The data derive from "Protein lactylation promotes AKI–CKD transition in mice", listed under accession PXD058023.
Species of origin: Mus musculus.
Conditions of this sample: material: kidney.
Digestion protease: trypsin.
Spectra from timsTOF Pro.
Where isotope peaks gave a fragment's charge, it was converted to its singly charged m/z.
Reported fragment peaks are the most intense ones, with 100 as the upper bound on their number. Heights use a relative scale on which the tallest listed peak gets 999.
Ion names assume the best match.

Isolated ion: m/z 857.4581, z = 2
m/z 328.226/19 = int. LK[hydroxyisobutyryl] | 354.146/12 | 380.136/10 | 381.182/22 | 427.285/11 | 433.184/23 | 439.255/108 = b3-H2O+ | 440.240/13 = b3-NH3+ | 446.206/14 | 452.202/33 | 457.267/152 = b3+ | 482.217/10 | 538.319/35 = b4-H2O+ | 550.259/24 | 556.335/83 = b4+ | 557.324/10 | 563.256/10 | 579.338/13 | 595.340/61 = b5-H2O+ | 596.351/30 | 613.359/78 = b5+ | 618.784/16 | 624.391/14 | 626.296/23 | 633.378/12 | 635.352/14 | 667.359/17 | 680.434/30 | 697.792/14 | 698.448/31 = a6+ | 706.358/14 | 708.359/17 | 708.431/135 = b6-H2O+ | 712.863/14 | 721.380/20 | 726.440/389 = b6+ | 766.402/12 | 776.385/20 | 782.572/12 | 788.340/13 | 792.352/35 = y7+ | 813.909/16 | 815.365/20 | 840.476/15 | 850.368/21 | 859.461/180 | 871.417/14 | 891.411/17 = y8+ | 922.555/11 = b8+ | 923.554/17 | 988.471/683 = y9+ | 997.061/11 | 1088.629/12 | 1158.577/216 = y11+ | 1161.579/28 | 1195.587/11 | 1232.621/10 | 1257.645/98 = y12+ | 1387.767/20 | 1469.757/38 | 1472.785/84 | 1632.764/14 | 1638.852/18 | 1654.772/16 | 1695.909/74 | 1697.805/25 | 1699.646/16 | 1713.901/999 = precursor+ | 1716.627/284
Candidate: ELK[hydroxyisobutyryl]VGIPVTDENGTR
How sure: 0.35
Measured neutral mass: 1712.902 Da